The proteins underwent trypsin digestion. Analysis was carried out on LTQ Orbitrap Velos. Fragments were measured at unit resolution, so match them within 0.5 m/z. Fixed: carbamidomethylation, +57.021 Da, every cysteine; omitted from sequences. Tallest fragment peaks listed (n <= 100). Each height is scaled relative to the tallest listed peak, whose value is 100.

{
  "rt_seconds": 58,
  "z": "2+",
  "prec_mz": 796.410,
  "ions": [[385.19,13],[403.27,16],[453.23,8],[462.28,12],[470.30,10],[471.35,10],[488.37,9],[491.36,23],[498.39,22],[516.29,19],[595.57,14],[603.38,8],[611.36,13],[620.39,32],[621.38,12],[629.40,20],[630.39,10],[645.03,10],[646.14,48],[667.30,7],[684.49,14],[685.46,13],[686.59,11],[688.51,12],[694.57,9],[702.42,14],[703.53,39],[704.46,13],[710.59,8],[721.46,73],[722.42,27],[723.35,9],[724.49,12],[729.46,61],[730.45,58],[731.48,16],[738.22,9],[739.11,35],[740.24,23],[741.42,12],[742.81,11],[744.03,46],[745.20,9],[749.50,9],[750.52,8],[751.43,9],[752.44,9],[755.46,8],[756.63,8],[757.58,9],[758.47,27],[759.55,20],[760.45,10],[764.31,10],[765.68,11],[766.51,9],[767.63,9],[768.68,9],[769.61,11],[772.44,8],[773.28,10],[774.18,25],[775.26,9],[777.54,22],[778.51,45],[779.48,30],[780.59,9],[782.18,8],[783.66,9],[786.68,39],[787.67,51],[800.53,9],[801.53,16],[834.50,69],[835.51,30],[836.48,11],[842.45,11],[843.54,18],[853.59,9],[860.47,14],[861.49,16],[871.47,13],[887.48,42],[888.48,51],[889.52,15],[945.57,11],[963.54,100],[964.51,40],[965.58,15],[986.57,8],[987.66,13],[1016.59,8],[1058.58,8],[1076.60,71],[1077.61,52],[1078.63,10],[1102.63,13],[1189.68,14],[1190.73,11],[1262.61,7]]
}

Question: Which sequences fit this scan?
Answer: DADTLLELTETSKR (confidence 0.99)

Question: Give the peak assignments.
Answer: b4-H2O = 385.19, b4 = 403.27, y4 = 491.36, b5 = 516.29, y10^2+ = 595.57, y5-NH3 = 603.38, b6-H2O = 611.36, y5 = 620.39, y5 13C = 621.38, b6 = 629.40, b6 13C = 630.39, y11^2+ = 646.14, y12^2+ = 703.53, y6 = 721.46, y6 13C = 722.42, y13^2+ = 739.11, b7 = 758.47, precursor-H2O^2+ = 787.67, y7 = 834.50, y7 13C = 835.51, b8 = 871.47, y8-H2O = 945.57, y8 = 963.54, y8 13C = 964.51, y9-H2O = 1058.58, y9 = 1076.60, y9 13C = 1077.61, y10 = 1189.68, y10 13C = 1190.73

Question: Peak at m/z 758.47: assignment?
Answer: The m/z 758.47 peak is b7, meaning the first 7 residues (DADTLLE), charge 1+.